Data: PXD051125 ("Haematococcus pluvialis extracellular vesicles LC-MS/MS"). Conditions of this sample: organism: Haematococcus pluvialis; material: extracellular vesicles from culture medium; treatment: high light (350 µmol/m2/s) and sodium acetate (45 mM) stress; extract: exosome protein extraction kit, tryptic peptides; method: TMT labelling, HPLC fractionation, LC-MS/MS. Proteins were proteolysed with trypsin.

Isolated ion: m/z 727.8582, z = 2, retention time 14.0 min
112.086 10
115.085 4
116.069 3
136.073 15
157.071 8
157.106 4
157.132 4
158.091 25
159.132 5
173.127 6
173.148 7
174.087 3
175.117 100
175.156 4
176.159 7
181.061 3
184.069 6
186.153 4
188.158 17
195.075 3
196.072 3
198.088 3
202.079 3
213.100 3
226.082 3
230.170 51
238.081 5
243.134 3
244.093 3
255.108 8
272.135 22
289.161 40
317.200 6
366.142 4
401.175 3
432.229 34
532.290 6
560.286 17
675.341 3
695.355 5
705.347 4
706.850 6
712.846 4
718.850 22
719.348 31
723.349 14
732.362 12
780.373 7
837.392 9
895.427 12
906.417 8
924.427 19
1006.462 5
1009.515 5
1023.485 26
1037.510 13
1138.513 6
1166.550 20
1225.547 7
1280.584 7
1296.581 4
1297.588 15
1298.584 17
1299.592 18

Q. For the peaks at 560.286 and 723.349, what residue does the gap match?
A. Measured gap 163.063 versus residue mass 163.063: a match to tyrosine (Y).

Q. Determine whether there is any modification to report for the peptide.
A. The answer is yes: a TMT 6/10/11-plex tag on the N-terminus.

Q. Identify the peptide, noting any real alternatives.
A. [TMT6plex]-SDQYGGSIENR, 0.99

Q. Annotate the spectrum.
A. 175.117 is y1, 289.161 is y2, 675.341 is y6, 732.362 is y7, 895.427 is y8, 1023.485 is y9, 1138.513 is y10, 317.200 is b1, 432.229 is b2, 560.286 is b3, 723.349 is b4, 780.373 is b5, 837.392 is b6, 924.427 is b7, 1037.510 is b8, 1166.550 is b9, 1280.584 is b10, 157.106 is y1-H2O, 158.091 is y1-NH3, 272.135 is y2-NH3, 401.175 is y3-NH3, 1006.462 is y9-NH3, 906.417 is b7-H2O, 532.290 is a3, 695.355 is a4, 1009.515 is a8, 718.850 is precursor-H2O++, 719.348 is precursor-NH3++, 243.134 is internal-IE, 244.093 is internal-DQ, 112.086 is immonium R-NH3, 136.073 is immonium Y, 230.170 is intact tag